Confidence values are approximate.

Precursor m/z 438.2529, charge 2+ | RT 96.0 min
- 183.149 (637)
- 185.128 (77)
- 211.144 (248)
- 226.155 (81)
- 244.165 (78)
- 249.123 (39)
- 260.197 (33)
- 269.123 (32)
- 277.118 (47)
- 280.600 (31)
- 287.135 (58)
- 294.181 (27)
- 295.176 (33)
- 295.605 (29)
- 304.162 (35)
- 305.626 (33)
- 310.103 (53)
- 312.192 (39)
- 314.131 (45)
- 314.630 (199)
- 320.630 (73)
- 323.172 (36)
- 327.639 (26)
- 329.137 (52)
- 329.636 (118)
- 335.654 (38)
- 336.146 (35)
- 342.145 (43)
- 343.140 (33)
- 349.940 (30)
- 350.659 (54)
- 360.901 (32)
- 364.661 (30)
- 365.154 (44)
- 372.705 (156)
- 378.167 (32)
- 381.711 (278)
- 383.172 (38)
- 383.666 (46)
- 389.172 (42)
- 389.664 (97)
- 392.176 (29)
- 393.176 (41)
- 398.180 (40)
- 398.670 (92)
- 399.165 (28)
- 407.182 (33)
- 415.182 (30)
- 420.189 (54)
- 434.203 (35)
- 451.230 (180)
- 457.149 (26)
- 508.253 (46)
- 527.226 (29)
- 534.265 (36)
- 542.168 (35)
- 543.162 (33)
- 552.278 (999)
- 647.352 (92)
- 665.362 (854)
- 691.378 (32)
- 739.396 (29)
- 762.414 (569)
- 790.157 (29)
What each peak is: {"a2": 183.149, "b2": 211.144, "internal TF": 249.123, "internal FE": 277.118, "y2-NH3": 287.135, "internal PLT-H2O": 294.181, "y2": 304.162, "internal PLT": 312.192, "y6-H2O++": 372.705, "internal TFE": 378.167, "y6++": 381.711, "y3-NH3": 434.203, "y3": 451.230, "y4-H2O": 534.265, "y4": 552.278, "y5-H2O": 647.352, "y5": 665.362, "y6": 762.414}
Leading candidate: IPLTFER (confidence 99%)
Modified residues: none
Formula: C41H66N10O11
Theoretical neutral mass: 874.4913 Da
Explained intensity: 66%
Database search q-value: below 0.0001
Precursor neutral mass: 874.491 Da
Residues the ladder does not order: E6-R7

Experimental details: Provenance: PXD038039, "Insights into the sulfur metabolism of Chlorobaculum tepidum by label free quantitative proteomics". Species: Chlorobaculum tepidum TLS. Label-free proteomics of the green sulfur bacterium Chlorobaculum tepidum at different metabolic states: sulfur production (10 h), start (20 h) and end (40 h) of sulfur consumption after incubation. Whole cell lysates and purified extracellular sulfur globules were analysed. Experimental condition: material: whole cell lysate; time: 40 hours post incubation. Digestion of the proteins employed trypsin. Method used for fragmentation: HCD.